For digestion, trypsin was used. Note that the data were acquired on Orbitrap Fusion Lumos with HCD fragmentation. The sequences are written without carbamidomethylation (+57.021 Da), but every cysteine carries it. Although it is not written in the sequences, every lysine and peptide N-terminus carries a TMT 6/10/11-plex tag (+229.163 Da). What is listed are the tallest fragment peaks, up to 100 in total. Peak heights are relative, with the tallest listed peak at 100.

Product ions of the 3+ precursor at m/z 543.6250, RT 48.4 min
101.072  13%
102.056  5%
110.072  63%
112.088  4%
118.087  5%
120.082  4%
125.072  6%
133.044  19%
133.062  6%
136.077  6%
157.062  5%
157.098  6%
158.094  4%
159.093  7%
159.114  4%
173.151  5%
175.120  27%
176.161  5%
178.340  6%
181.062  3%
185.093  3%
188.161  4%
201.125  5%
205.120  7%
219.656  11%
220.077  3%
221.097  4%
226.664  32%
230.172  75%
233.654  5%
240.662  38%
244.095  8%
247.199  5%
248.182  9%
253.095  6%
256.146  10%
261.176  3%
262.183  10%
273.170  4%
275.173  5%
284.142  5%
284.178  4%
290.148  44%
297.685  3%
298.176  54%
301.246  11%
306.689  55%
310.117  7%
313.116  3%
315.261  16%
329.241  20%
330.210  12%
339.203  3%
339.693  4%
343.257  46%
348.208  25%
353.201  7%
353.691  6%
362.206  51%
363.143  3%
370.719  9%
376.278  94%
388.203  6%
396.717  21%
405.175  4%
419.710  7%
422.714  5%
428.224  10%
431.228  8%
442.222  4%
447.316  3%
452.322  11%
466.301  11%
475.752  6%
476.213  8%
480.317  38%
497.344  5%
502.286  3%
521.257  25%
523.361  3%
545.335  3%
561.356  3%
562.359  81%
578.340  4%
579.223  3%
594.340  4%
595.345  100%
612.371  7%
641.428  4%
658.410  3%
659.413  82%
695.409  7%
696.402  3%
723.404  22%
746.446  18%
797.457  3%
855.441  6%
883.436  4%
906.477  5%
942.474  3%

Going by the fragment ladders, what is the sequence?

The precursor at m/z 543.6250, charge 3+, has a neutral mass of 1627.853 Da.

The y series goes from the C-terminus, and its starting value is water plus a proton (19.018):
y1 376.278: +357.260 = K(+229.16)
y2 562.359: +186.081 = W
y3 659.413: +97.054 = P
y4 746.446: +87.033 = S
y5 906.477: +160.031 = C(+57.02)
What is left from the last y ion to MH+: 722.38 = residues not identified by this step

b ions, from the N-terminus, starting at a proton (1.007):
b1 343.257: +342.250 = L/I with the terminal +229.16
b2 480.317: +137.060 = H
b3 595.345: +115.028 = D
b4 723.404: +128.059 = Q
b5 883.436: +160.032 = C(+57.02)

The matching sequence is LHDQCSPWK, which has a calculated mass of 1627.855 Da. Caveat: nothing in these steps tells L from I.

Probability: 99%
Peak assignments: 101.07: immonium Q, 110.07: immonium H, 133.04: immonium C(cam), 157.10: internal-SP-CO, 159.09: immonium W, 185.09: internal-SP, 230.17: cleaved tag, 240.66: b2++, 244.10: internal-DQ, 253.10: internal-HD, 256.15: internal-PW-CO, 273.17: y2-NH3++, 284.14: internal-PW, 298.18: b3++, 315.26: a1+, 330.21: y3++, 343.26: b1+, 353.20: b4-H2O++, 353.69: b4-NH3++, 362.21: b4++, 376.28: y1+, 442.22: b5++, 452.32: a2+, 480.32: b2+, 545.34: y2-NH3+, 562.36: y2+, 595.35: b3+, 659.41: y3+, 695.41: a4+, 723.40: b4+, 746.45: y4+, 855.44: a5+, 883.44: b5+, 906.48: y5+